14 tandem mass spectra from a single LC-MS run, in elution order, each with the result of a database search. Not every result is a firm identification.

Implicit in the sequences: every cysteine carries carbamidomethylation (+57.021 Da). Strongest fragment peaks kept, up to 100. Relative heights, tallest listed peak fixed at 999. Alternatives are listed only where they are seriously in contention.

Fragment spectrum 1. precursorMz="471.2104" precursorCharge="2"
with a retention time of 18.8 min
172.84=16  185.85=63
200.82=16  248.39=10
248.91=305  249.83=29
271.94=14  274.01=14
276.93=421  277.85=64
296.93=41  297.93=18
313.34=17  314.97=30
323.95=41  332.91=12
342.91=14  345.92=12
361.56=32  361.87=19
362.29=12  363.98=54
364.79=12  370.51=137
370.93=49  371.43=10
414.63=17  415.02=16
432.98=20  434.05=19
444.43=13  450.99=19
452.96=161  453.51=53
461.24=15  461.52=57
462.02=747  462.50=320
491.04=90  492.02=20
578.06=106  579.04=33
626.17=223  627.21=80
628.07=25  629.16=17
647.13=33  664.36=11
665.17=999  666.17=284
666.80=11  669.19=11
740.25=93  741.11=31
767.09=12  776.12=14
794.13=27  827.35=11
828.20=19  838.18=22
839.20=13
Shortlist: {"FESSGCVR": "high"}
Explained intensity: 62%
Peak identities:
248.91 a2
276.93 b2
323.95 y6-H2O²⁺
363.98 b3
364.79 b3 13C
462.02 precursor-H2O²⁺
491.04 y4
492.02 y4 13C
578.06 y5
579.04 y5 13C
647.13 y6-H2O
665.17 y6
666.17 y6 13C
794.13 y7

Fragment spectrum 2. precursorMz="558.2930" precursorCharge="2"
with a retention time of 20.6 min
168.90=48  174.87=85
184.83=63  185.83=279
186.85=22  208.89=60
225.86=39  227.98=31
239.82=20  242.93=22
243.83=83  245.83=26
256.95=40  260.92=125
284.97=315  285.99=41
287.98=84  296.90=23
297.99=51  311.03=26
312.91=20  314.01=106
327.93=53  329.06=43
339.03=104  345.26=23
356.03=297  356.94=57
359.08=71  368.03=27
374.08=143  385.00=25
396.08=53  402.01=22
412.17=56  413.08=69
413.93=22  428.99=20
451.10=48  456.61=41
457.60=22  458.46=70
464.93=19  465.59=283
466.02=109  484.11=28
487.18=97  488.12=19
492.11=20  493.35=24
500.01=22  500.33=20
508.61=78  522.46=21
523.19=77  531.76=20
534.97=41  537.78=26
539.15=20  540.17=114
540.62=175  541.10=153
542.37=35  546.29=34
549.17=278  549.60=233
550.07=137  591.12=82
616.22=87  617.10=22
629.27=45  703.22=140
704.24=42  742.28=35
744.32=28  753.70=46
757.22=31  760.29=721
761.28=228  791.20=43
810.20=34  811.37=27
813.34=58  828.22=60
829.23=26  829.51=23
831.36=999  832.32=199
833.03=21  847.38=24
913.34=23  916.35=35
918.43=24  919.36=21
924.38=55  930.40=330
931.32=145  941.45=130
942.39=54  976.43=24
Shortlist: {"GQVAGSEQAIR": "high"}
Explained intensity: 60%
Peak identities:
168.90 b2-NH3
174.87 y1
284.97 b3
287.98 y2
339.03 b4-NH3
356.03 b4
356.94 b4 13C
359.08 y3
396.08 b5-NH3
413.08 b5
413.93 b5 13C
465.59 y9²⁺
487.18 y4
488.12 y4 13C
549.17 precursor-H2O²⁺
616.22 y5
617.10 y5 13C
629.27 b7
703.22 y6
704.24 y6 13C
742.28 y7-H2O
757.22 b8
760.29 y7
761.28 y7 13C
810.20 b9-H2O
813.34 y8-H2O
828.22 b9
829.23 b9 13C
831.36 y8
832.32 y8 13C
924.38 b10-NH3
930.40 y9
931.32 y9 13C
941.45 b10
942.39 b10 13C

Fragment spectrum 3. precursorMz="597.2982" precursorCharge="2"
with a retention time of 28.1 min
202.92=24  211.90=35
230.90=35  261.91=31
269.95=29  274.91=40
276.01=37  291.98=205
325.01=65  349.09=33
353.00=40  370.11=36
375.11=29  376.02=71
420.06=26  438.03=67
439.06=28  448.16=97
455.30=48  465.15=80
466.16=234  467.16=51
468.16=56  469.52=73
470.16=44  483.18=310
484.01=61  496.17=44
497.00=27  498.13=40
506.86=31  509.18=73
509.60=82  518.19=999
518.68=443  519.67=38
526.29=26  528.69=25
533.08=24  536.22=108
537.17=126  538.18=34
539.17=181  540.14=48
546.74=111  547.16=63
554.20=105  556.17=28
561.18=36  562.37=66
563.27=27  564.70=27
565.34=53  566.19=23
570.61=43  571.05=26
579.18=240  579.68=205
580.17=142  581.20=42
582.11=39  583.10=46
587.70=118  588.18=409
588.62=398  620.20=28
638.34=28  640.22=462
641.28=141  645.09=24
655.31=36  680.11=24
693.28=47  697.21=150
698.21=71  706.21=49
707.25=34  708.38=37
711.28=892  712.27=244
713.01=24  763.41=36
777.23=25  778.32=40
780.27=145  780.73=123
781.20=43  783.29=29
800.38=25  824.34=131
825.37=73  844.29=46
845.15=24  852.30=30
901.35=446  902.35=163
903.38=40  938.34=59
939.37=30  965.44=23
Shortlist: {"TGPNLATYNSR": "high"}
Explained intensity: 50%
Peak identities:
353.00 b4-NH3
370.11 b4
465.15 b5-H2O
466.16 b5-NH3
467.16 b5-NH3 13C
483.18 b5
484.01 b5 13C
518.19 y9²⁺
536.22 b6-H2O
537.17 b6-NH3
538.18 b6-NH3 13C
539.17 y4
540.14 y4 13C
546.74 y10²⁺
554.20 b6
588.18 precursor-H2O²⁺
638.34 b7-NH3
640.22 y5
641.28 y5 13C
655.31 b7
693.28 y6-H2O
711.28 y6
712.27 y6 13C
800.38 b8-H2O
824.34 y7
825.37 y7 13C
938.34 y8
939.37 y8 13C

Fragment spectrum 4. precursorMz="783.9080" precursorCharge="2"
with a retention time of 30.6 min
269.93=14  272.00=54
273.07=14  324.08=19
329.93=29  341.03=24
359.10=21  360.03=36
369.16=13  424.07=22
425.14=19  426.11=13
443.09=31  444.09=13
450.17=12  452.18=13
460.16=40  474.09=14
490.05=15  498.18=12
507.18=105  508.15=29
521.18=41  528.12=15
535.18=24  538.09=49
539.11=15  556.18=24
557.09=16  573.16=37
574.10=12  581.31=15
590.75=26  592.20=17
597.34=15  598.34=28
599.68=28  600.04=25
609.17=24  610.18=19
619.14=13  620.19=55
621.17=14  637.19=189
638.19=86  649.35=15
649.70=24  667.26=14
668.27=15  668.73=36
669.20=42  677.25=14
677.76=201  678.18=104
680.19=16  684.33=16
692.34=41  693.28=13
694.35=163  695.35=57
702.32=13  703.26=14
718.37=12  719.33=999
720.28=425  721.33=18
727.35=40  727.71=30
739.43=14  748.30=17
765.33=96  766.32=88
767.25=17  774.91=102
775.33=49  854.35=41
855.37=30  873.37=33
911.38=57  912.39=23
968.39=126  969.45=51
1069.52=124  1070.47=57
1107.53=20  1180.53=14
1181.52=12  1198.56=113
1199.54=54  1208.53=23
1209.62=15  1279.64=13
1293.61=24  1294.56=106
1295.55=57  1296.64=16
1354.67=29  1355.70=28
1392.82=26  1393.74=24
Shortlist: {"IVGVETGGCPHTAIR": "high"}
Explained intensity: 27%
Peak identities:
359.10 y3
460.16 y4
535.18 y10²⁺
677.76 y13²⁺
694.35 y6
727.35 y14²⁺
774.91 precursor-H2O²⁺
854.35 y7
873.37 b9
911.38 y8
912.39 y8 13C
968.39 y9
969.45 y9 13C
1069.52 y10
1070.47 y10 13C
1107.53 b11
1198.56 y11
1199.54 y11 13C
1208.53 b12
1209.62 b12 13C
1354.67 y13
1355.70 y13 13C

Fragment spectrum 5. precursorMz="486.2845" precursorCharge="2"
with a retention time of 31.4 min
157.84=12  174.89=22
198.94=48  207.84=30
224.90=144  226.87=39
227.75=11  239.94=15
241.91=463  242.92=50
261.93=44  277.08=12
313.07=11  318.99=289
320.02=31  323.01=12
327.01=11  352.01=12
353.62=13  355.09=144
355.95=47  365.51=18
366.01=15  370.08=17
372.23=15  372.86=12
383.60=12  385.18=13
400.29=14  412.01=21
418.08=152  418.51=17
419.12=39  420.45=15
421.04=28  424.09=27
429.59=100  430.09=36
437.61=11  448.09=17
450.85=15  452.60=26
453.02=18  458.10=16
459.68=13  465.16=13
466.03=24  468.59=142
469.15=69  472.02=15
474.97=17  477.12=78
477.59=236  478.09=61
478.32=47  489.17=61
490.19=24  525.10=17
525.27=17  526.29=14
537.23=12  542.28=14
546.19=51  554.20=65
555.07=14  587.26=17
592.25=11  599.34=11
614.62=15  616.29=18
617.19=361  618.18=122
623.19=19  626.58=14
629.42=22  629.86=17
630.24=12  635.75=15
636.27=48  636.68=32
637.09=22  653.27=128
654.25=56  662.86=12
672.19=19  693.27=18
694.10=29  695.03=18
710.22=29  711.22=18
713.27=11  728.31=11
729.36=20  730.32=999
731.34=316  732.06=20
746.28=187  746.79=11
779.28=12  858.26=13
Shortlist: {"LQLQAVGSR": "high"}
Explained intensity: 64%
Peak identities:
174.89 y1
224.90 b2-NH3
241.91 b2
261.93 y2
318.99 y3
355.09 b3
355.95 b3 13C
418.08 y4
429.59 y8²⁺
477.12 precursor-H2O²⁺
489.17 y5
490.19 y5 13C
554.20 b5
555.07 b5 13C
617.19 y6
618.18 y6 13C
636.27 b6-NH3
653.27 b6
654.25 b6 13C
710.22 b7
730.32 y7
731.34 y7 13C

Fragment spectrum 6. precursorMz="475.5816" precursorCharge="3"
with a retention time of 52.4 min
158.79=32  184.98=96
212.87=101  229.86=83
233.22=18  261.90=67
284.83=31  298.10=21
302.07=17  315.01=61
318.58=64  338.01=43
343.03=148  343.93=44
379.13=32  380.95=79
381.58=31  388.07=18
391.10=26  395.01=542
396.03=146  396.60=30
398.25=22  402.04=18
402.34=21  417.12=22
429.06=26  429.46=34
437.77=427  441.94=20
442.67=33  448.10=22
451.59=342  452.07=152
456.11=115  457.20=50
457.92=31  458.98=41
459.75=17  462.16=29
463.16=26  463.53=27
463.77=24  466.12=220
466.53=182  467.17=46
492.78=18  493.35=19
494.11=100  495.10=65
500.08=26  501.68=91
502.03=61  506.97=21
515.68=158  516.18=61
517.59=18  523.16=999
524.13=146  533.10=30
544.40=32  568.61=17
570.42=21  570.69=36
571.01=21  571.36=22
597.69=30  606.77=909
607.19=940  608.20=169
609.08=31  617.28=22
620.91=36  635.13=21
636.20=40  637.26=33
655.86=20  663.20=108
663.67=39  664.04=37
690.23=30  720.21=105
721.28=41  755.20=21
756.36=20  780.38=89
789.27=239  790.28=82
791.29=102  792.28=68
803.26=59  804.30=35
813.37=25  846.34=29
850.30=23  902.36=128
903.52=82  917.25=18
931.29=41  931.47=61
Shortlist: {"VLFHEYLGAGYR": "high"}
Explained intensity: 48%
Peak identities:
184.98 a2
318.58 y6²⁺
338.01 y2
395.01 y3
396.03 y3 13C
448.10 y4-H2O
451.59 b7²⁺
456.11 y8-NH3²⁺ or y8-H2O²⁺
466.12 y4
515.68 b9²⁺
523.16 y5
524.13 y5 13C
607.19 y10²⁺
636.20 y6
663.20 y11²⁺
789.27 b6
790.28 b6 13C
902.36 b7
903.52 b7 13C

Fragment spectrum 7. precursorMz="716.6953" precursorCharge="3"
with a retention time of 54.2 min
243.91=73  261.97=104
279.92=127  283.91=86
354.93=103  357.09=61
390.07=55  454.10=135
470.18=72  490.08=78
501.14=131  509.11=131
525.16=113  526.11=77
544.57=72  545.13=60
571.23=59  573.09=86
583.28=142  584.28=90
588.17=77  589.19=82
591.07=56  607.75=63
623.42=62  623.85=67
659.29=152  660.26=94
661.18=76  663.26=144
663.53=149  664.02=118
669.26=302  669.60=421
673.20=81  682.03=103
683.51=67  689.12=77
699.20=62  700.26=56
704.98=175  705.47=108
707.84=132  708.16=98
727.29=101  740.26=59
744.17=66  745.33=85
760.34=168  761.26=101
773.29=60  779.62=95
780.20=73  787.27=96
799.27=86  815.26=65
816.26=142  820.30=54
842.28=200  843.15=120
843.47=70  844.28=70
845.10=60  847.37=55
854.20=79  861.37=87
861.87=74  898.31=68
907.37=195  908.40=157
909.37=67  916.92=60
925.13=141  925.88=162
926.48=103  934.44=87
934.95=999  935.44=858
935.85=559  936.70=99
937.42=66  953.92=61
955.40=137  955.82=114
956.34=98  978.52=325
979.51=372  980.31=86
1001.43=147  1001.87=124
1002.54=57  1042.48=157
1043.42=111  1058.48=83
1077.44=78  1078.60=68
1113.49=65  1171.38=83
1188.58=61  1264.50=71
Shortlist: {"AAHPDVPVFTASIDSHLNEK": "high"}
Explained intensity: 24%
Peak identities:
279.92 b3
390.07 y3
607.75 y11²⁺
669.60 y18³⁺
727.29 y6
779.62 y14²⁺
787.27 b8
842.28 y7
843.15 y7 13C
934.44 b9
934.95 y17²⁺
955.40 y8
1001.43 b19²⁺
1042.48 y9
1043.42 y9 13C
1113.49 y10

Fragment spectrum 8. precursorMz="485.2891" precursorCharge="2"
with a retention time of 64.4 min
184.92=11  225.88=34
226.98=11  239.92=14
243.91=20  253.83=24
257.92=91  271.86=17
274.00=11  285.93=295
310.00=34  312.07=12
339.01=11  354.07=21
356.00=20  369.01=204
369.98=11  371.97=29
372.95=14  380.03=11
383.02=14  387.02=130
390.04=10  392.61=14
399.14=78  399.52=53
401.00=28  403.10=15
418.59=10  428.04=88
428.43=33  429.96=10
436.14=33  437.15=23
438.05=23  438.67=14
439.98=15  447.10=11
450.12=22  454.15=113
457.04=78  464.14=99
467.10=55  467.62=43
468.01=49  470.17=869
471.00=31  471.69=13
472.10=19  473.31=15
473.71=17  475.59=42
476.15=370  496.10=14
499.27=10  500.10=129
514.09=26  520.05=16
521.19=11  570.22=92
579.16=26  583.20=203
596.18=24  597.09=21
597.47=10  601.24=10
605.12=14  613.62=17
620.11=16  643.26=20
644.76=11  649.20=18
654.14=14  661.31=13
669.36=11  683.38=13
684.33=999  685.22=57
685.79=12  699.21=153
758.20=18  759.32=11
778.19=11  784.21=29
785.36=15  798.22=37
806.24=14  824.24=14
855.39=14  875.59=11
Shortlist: {"DGITIPVVR": "high"}
Explained intensity: 66%
Peak identities:
257.92 a3
285.93 b3
356.00 y3-NH3
369.01 b4-H2O
369.98 b4-H2O 13C
387.02 b4
399.14 y7²⁺
428.04 y8²⁺
470.17 y4
471.00 y4 13C
476.15 precursor-H2O²⁺
500.10 b5
579.16 b6-H2O
583.20 y5
684.33 y6
685.22 y6 13C

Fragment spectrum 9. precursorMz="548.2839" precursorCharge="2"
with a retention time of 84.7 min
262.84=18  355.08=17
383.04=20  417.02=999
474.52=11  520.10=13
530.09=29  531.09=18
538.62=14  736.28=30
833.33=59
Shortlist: {"FDPPLFFGR": "fairly high"}
Explained intensity: 88%
Peak identities:
417.02 y7²⁺
736.28 y6
833.33 y7

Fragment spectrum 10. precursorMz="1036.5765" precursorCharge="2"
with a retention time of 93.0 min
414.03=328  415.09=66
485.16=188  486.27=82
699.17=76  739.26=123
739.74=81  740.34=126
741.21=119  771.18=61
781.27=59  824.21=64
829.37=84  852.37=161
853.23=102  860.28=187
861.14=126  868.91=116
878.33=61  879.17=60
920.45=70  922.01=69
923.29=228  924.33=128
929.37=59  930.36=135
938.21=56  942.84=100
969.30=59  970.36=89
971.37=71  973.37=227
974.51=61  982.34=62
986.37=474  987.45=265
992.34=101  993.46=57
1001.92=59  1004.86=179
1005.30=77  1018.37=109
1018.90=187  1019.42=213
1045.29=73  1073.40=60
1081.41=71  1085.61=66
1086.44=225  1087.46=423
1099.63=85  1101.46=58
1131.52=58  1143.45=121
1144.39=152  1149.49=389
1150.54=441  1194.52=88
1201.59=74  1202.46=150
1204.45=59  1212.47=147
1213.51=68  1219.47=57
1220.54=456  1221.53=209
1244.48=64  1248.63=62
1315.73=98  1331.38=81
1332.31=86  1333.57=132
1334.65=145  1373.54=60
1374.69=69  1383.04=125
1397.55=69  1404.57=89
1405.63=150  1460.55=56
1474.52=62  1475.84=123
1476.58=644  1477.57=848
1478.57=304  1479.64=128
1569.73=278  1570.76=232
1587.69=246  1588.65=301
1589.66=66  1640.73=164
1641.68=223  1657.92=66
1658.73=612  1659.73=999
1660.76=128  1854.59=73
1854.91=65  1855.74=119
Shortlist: {"VGGAQAIAALAYGTETIAPVAK": "high"}
Explained intensity: 48%
Peak identities:
414.03 y4
415.09 y4 13C
485.16 y5
486.27 y5 13C
699.17 y7
739.26 b9
852.37 b10
853.23 b10 13C
923.29 b11
924.33 b11 13C
929.37 y9
930.36 y19²⁺
969.30 y10-NH3
986.37 y10
987.45 y10 13C
1086.44 b12
1131.52 y11-H2O
1143.45 b13
1149.49 y11
1202.46 y12-H2O
1220.54 y12
1221.53 y12 13C
1244.48 b14
1333.57 y13
1373.54 b15
1404.57 y14
1474.52 b16
1569.73 b17-H2O
1587.69 b17
1588.65 y16
1589.66 y16 13C
1640.73 b18-H2O
1641.68 b18-NH3
1658.73 b18
1659.73 y17
1660.76 y17 13C
1854.91 b20

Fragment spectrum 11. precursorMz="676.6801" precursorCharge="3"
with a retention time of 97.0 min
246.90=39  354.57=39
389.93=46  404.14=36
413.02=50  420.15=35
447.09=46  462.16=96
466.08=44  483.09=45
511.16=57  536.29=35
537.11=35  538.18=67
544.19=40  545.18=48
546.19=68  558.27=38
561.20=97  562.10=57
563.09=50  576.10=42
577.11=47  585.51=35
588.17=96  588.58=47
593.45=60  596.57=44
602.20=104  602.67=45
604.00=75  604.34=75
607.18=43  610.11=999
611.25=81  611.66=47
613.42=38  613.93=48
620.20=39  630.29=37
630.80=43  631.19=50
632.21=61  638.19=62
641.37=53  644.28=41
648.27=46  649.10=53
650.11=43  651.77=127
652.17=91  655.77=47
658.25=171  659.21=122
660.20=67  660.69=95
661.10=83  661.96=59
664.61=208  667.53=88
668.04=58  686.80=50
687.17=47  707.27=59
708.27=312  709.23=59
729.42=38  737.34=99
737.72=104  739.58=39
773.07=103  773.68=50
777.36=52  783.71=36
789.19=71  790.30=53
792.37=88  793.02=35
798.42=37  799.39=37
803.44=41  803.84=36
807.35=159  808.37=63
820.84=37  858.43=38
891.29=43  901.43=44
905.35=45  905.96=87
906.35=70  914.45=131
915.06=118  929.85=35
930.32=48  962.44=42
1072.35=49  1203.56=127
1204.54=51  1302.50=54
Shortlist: {"EAPWATIDHSLVFVPMSK": "low", "EAPWATLDHSLVFVPMSK": "low"}
Peak identities under the best match:
462.16 y4
561.20 y5
602.20 b11-H2O²⁺
610.11 y16³⁺
630.29 y11²⁺
651.77 b12-H2O²⁺
660.69 b12²⁺
686.80 y12²⁺
708.27 y6
709.23 y6 13C
737.72 y13²⁺
773.07 y14²⁺
807.35 y7
808.37 y7 13C
905.96 y16-NH3²⁺ or y16-H2O²⁺
914.45 y16²⁺
1203.56 b11-H2O
1204.54 b11-H2O 13C

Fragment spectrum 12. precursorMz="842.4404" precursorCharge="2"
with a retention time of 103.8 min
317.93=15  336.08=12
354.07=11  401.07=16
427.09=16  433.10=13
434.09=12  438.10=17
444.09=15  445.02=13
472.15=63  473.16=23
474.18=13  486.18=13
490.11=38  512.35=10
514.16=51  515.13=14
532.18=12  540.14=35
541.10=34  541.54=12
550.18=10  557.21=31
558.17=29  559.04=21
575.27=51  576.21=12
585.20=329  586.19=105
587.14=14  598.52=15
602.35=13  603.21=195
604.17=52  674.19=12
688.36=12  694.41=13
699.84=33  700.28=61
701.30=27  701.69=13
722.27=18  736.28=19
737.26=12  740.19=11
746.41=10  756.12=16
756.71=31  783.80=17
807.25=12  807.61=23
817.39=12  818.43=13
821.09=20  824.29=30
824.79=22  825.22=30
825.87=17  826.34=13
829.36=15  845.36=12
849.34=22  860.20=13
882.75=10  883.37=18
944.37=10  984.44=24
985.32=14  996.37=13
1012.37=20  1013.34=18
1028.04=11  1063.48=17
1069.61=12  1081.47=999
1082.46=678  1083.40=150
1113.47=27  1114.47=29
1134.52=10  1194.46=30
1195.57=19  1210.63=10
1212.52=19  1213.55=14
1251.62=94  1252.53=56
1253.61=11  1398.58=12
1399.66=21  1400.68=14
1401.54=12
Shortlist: {"ATLFGIPFDATAGGFAK": "high"}
Explained intensity: 67%
Peak identities:
472.15 b5-H2O
490.11 b5
575.27 a6
585.20 b6-H2O
586.19 b6-H2O 13C
603.21 b6
604.17 b6 13C
699.84 y14²⁺
700.28 b7
701.30 b7 13C
984.44 y10
985.32 y10 13C
1081.47 y11
1082.46 y11 13C
1194.46 y12
1195.57 y12 13C
1251.62 y13
1252.53 y13 13C

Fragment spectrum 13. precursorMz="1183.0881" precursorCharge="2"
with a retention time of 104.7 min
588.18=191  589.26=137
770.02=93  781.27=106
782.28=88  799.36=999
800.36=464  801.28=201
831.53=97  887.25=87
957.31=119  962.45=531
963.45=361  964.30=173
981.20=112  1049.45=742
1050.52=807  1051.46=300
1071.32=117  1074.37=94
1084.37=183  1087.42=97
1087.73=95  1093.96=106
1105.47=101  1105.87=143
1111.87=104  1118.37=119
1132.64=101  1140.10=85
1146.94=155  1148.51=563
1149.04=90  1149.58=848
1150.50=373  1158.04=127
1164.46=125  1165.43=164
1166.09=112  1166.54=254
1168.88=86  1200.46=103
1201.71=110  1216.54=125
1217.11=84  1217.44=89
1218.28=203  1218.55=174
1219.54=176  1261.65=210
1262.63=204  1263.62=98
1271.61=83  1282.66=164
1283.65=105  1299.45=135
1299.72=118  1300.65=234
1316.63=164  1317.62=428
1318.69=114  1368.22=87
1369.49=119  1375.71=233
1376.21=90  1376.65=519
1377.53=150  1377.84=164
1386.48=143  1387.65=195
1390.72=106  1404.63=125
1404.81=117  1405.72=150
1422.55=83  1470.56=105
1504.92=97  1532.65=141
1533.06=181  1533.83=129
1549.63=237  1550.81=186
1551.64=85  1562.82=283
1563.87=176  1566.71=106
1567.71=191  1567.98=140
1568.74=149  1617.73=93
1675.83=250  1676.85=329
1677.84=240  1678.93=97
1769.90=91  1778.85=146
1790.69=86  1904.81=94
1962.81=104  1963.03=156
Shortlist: {"ISNFDINWNIVSYPNPSWAK": "fairly high"}
Explained intensity: 27%
Peak identities:
588.18 y5
799.36 y7
800.36 y7 13C
962.45 y8
963.45 y8 13C
1049.45 y9
1087.42 b9-NH3
1148.51 y10
1261.65 y11
1262.63 y11 13C
1316.63 b11
1375.71 y12
1566.71 b13
1675.83 y14

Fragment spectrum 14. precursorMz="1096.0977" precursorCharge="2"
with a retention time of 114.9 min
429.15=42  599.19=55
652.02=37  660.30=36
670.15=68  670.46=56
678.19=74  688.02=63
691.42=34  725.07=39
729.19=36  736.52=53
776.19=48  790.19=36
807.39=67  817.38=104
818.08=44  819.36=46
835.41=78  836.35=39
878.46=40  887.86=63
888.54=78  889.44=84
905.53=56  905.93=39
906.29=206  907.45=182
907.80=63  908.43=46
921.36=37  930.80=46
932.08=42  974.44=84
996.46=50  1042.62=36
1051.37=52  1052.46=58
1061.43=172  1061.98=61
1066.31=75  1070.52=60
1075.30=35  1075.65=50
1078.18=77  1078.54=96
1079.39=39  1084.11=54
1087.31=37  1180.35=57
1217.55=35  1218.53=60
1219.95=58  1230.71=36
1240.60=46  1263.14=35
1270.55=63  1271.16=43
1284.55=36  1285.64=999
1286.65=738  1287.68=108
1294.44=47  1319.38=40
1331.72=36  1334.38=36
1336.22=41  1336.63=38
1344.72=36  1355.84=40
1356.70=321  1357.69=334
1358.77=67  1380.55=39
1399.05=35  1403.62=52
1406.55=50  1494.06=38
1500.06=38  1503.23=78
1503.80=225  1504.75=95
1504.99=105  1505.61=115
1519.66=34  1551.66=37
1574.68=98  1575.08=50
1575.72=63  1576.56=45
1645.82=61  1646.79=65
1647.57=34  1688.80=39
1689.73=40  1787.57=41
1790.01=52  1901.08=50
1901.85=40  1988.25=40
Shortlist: {"SLVFVAAFAPDVGETALVLSGK": "high"}
Explained intensity: 48%
Peak identities:
429.15 b4-H2O
660.30 a7
807.39 a8
817.38 b8-H2O
835.41 b8
836.35 b8 13C
878.46 a9
888.54 b9-H2O
889.44 b9-NH3
906.29 b9
974.44 y10
1217.55 b12
1285.64 y13
1286.65 y13 13C
1356.70 y14
1357.69 y14 13C
1403.62 b14
1503.80 y15
1574.68 y16
1645.82 y17
1646.79 y17 13C
1688.80 b17
1689.73 b17 13C
1901.08 b19

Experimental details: The sample is from Rhizobium cf. leguminosarum. Experimental condition: material: whole cell lysate; treatment: sulfoquinovose. Digestion: trypsin. Spectra were recorded on LTQ Orbitrap Elite using CID fragmentation. Low-resolution MS/MS; allow 0.5 m/z on fragment masses.